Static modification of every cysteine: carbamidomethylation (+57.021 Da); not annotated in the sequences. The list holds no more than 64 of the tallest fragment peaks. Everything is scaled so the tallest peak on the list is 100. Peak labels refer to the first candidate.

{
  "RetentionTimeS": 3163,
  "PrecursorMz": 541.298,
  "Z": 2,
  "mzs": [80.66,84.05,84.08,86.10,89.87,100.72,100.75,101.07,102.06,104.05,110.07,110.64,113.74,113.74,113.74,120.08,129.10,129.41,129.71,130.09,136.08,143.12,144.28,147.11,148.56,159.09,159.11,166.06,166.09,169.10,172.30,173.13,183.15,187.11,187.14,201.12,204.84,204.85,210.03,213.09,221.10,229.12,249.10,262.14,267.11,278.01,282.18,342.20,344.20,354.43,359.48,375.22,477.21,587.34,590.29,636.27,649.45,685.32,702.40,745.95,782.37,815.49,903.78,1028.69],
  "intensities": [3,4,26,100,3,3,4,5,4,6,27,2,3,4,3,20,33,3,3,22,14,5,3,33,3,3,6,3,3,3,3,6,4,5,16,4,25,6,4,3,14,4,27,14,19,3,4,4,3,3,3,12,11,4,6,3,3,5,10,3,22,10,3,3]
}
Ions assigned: 86.10 imm. L/I, 147.11 y(1), 129.10 y(1)-H2O, 110.07 imm. H, 249.10 b(2)-H2O, 84.08 imm. K-NH3, 130.09 y(1)-NH3, 267.11 b(2), 262.14 y(2), 375.22 y(3), 477.21 b(4)-H2O, 815.49 y(7), 702.40 y(6), 590.29 b(5)-H2O, 84.05 imm. E-H2O, 342.20 int IDL, 229.12 int ID, 102.06 a(1), 201.12 int ID-CO
Proposed peptides:
* EHIDLVLDK 99%
Elemental formula: C48H80N12O16; Explained intensity: 60%; Cleavages seen: 5 of 8; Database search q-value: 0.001; Observed mass: 1080.581 Da; Stretches of unproven order: E1-H2, D4-V6

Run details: The peptides come from proteins digested with trypsin. The peptides were measured on Q Exactive.